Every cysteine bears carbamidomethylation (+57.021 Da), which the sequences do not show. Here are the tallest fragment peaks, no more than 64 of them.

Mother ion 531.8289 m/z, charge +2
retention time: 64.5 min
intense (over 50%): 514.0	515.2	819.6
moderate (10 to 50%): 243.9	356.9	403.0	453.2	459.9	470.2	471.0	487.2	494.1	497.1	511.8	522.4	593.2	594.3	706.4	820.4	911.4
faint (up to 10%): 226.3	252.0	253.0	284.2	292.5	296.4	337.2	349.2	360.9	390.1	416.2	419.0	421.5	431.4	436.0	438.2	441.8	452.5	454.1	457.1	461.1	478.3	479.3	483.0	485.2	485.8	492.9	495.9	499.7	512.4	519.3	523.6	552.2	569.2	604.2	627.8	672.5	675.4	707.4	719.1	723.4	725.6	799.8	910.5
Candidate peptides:
1. DQLIVDLLK(+6) (prob. 99%)
Elemental formula: C42[13C]6H85N11O15 | Theoretical neutral mass: 1061.6428 Da | Matched intensity: 36% | Bonds covered: 5 of 8 | Protein match: L-lactate dehydrogenase (Ldha, Q3THB4) | Observed mass: 1061.643 Da
Fragment ions:
mz,ion
243.9,b2
356.9,b3
453.2,b4-17
470.2,b4
494.1,y4
552.2,b5-17
569.2,b5
593.2,y5
594.3,y5 M+1
706.4,y6
707.4,y6 M+1
819.6,y7
820.4,y7 M+1
910.5,b8

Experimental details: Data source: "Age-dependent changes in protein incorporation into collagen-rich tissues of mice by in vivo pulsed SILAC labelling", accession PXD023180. Organism(s): Mus musculus. Bone/cartilage: DTT/IAA, 4 M GuHCl, trypsin; plasma and cryomilled skin: urea/SDS extraction, methanol/chloroform precipitation, trypsin; C18 SPE. Nano-LC (50 cm EASY-Spray, 60 min gradient) on Orbitrap Fusion Lumos or Q Exactive HF. Sample details: treatment: pulsed SILAC heavy lysine diet. The digestion used trypsin. The peptide ions were fragmented by CID. Fragments were measured at unit resolution, so match them within 0.5 m/z.